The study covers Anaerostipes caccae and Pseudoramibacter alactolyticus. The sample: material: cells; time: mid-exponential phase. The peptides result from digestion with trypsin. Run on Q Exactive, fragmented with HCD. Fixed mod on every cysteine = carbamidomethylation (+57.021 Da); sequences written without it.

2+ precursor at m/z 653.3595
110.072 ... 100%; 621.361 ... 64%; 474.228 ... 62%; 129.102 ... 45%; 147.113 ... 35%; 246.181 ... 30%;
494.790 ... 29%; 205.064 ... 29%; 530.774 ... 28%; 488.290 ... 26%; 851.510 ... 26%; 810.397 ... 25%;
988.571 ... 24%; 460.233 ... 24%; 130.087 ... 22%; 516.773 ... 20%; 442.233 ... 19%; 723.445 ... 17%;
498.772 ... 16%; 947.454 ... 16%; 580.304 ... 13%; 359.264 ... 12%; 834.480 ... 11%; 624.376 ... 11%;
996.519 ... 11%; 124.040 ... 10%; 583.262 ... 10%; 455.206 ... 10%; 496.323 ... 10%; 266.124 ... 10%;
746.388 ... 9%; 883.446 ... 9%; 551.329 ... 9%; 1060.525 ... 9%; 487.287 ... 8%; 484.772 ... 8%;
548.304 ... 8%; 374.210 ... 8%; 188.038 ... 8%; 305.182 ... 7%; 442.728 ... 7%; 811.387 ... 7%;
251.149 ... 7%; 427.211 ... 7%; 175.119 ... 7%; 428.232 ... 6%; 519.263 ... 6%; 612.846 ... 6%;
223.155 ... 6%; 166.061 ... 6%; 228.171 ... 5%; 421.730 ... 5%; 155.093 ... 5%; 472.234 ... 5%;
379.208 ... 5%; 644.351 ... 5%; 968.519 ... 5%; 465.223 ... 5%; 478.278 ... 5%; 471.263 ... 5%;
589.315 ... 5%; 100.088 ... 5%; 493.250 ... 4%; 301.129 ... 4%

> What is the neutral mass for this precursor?
1304.704 Da. Working: subtract the proton mass 1.00728 from the m/z, then multiply by 2.

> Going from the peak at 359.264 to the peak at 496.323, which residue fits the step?
For a gap of 137.059, the match is histidine (H), with residue mass 137.059.

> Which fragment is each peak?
{"147.113": "y1", "246.181": "y2", "359.264": "y3", "496.323": "y4", "624.376": "y5", "723.445": "y6", "851.510": "y7", "988.571": "y8", "494.790": "y8^2+", "551.329": "y9^2+", "205.064": "b2", "455.206": "b4", "583.262": "b5", "810.397": "b7", "947.454": "b8", "474.228": "b8^2+", "1060.525": "b9", "530.774": "b9^2+", "580.304": "b10^2+", "129.102": "y1-H2O", "130.087": "y1-NH3", "228.171": "y2-H2O", "834.480": "y7-NH3", "519.263": "b5-CH4SO", "465.223": "b8-H2O^2+", "427.211": "a4", "621.361": "parent-CH4SO^2+", "644.351": "parent-H2O^2+", "223.155": "internal-IH-CO", "251.149": "internal-IH", "266.124": "internal-HQ", "379.208": "internal-IHQ", "478.278": "internal-IHQV", "493.250": "internal-HQVQ", "110.072": "Imm-H"}

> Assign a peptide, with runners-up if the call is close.
GM(+15.99)IHQVQHLVK [very high, 99%]

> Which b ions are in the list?
b2, b4, b5, b7, b8, b9 and b10.